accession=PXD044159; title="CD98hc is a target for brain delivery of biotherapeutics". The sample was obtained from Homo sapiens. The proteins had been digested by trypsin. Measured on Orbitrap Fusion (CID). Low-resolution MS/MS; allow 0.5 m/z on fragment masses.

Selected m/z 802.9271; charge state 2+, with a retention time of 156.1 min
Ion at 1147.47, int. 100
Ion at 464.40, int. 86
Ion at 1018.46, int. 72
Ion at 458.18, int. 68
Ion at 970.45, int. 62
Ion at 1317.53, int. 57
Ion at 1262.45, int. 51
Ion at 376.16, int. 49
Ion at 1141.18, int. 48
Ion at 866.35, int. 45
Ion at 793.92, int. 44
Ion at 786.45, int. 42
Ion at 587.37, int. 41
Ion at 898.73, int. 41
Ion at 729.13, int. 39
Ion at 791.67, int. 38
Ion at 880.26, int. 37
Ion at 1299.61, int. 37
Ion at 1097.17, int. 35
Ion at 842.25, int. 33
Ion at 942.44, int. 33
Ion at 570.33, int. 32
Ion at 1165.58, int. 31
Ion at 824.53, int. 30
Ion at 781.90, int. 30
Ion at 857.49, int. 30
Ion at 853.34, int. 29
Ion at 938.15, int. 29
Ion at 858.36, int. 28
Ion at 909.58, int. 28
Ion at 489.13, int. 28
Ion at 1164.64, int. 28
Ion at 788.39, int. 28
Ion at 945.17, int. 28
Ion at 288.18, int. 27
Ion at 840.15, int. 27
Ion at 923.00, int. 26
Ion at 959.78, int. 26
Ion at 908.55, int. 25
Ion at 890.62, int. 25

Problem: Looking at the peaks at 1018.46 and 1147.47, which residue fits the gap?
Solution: Subtraction gives 129.01, which matches the residue mass of glutamate (E) (129.04).

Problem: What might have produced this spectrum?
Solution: [TMT6plex]-LDEAQAIMSELR, 0.99

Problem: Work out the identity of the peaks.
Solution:
y(10) 1147.47
y(9) 1018.46
b(2) 458.18
b(7) 970.45
b(10) 1317.53
y(11) 1262.45
p-H2O 2+ 793.92
b(5) 786.45
b(3) 587.37
b(10)-H2O 1299.61
b(6) 857.49
y(2) 288.18

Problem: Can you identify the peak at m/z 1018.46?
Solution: m/z 1018.46 is y(9): the last 9 residues (AQAIMSELR), charge 1+.

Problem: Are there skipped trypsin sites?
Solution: Zero missed sites.

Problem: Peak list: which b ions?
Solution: b2, b3, b5, b6, b7 and b10.

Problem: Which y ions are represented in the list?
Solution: y2, y9, y10 and y11.